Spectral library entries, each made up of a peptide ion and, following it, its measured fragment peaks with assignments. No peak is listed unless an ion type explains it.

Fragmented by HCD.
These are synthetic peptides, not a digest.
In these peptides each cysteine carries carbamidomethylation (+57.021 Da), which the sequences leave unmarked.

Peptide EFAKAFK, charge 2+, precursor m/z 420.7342
120.081	428	immonium F
129.102	999	y1-18
130.086	281	y1-17
147.113	356	y1
191.118	80	int. FA-28
200.139	190	int. AK
219.113	51	int. FA
249.123	439	a2
259.108	77	b2-18
271.176	54	int. AKA
276.170	65	y2-18
277.120	51	b2
282.679	79	y5^2+
294.181	301	y2
330.144	35	b3-18
347.208	93	y3-18
356.213	108	y6^2+
365.218	438	y3
411.729	393	p-18^2+
418.245	106	int. FAKA
458.238	43	b4-18
475.304	49	y4-18
493.313	182	y4
529.277	275	b5-18
564.350	356	y5
676.342	60	b6-18
711.419	51	y6
ID confidence: 0.99

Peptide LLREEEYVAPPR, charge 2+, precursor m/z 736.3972
136.076	162	immonium Y
175.119	172	y1
199.180	108	a2
227.176	111	b2
352.199	675	y3-17
369.224	777	y3
383.278	222	b3
440.260	253	y4
512.321	131	b4
539.329	147	y5
623.314	262	y10^2+
641.364	416	b5
702.393	847	y6
727.396	319	p-18^2+
727.895	619	p-17^2+
770.402	565	b6
831.439	377	y7
960.478	147	y8
1032.536	225	b8
1071.524	107	y9-18
1089.526	420	y9
1103.573	999	b9
ID confidence: 0.99

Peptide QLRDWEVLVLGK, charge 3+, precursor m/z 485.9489
129.102	37	y1-18
147.113	42	y1
185.165	50	int. VL-28
204.134	95	y2
213.160	65	int. VL
242.150	35	b2
248.137	32	b4-18^2+
265.189	41	y5^2+
314.722	35	y6^2+
317.218	151	y3
405.698	78	b6-18^2+
406.192	64	b6-17^2+
414.703	77	b6^2+
416.287	219	y4
479.946	999	p-18^3+
529.371	330	y5
628.439	187	y6
664.391	54	y11^2+
682.326	111	b5-17
757.478	37	y7
811.373	173	b6-17
828.401	138	b6
910.443	76	b7-17
927.468	76	b7
ID confidence: 0.99